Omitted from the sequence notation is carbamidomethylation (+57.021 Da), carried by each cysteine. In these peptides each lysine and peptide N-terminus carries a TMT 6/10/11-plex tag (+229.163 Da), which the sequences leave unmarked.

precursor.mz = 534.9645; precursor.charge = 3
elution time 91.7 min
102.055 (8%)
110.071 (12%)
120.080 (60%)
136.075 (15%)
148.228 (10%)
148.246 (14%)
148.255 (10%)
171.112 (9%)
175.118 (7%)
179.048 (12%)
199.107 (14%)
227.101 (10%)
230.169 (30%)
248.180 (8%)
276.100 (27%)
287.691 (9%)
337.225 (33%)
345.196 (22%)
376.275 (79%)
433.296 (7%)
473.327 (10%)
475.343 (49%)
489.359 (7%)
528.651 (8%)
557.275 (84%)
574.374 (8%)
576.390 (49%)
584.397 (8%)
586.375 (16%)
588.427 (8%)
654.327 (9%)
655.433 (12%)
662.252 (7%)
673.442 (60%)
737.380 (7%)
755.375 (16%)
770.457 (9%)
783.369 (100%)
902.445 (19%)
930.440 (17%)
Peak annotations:
| m/z | ion |
|---|---|
| 102.055 | Imm-E |
| 120.080 | Imm-F |
| 171.112 | internal PT-CO |
| 199.107 | internal PT |
| 227.101 | internal PE |
| 230.169 | tag ion |
| 337.225 | y4++ |
| 345.196 | b1 |
| 376.275 | y1 |
| 475.343 | y2 |
| 557.275 | b3 |
| 576.390 | y3 |
| 654.327 | b4 |
| 655.433 | y4-H2O |
| 673.442 | y4 |
| 755.375 | a5 |
| 783.369 | b5 |
| 902.445 | a6 |
| 930.440 | b6 |
Interpretation: DPDPEFPTVK
Match confidence: 0.99
Formula: C68[13C]8H117N13[15N]2O22; Calculated mass: 1601.8707 Da; Protein match: Phosphoglucomutase 2 (PGM2, A0ABI7YVM4); Protein's organism: Felis catus; Neutral mass: 1601.872 Da

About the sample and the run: Material from Felis catus was analysed. Sample details: material: kidney cortex. Digestion of the proteins employed trypsin. Spectrometer: Orbitrap Fusion Lumos.